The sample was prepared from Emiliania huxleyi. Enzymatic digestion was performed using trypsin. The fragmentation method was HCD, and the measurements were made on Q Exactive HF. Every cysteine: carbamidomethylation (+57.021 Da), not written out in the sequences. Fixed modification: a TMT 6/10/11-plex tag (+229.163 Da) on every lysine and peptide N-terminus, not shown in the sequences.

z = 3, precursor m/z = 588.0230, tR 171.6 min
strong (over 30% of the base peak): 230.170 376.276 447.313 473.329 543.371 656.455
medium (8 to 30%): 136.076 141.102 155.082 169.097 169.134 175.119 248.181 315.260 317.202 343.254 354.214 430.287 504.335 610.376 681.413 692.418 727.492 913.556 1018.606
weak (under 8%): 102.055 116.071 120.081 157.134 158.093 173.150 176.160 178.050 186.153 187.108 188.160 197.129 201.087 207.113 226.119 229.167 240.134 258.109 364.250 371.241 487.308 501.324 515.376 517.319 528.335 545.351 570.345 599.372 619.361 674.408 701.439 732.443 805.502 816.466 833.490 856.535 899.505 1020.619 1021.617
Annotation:
* 376.276 = y1
* 447.313 = y2
* 610.376 = y3
* 681.413 = y4
* 317.202 = b1
* 430.287 = b2
* 543.371 = b3
* 656.455 = b4
* 727.492 = b5
* 856.535 = b6
* 913.556 = b7
* 515.376 = a3
* 226.119 = internal GPA
* 240.134 = internal PAA
* 258.109 = internal AEG
* 102.055 = immonium E
* 136.076 = immonium Y
* 230.170 = tag ion
Suggested sequence: SLLLAEGPAAYAK (99%)
PTMs: only the fixed ones | Monoisotopic mass: 1761.0442 Da | Error: +1.7 ppm | Share of listed intensity explained: 51% | Precursor neutral mass: 1761.047 Da